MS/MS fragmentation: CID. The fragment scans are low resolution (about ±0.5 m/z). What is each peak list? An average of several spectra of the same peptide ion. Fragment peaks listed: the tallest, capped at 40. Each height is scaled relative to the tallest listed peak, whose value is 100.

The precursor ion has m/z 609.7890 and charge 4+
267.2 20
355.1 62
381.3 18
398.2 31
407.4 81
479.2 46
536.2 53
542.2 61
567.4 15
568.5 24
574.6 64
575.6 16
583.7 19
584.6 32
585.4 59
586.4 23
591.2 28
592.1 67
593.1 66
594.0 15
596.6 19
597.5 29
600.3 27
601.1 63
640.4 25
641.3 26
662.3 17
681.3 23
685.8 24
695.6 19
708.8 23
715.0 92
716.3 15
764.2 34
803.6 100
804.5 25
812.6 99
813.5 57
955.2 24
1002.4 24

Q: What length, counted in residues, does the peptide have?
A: It contains 20 residues.

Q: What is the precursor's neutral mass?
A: 2435.127 Da, from (m/z − 1.00728) × 4.

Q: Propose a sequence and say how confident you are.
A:
  FFTHEPQDIHHFSPMGFPHK (0.99)

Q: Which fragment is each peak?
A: b13-H2O^2 = 803.6, b13^2 = 812.6, y18^3 = 715.0, y7^2 = 407.4, b14^3 = 574.6, b13^3 = 542.2, y5 = 585.4, y12^3 = 479.2, b16^2 = 955.2, b8 = 1002.4, y5+i = 586.4, y17^3 = 681.3, b11^2 = 695.6, y3 = 381.3, b5 = 662.3, y6 = 716.3, y5-H2O = 567.4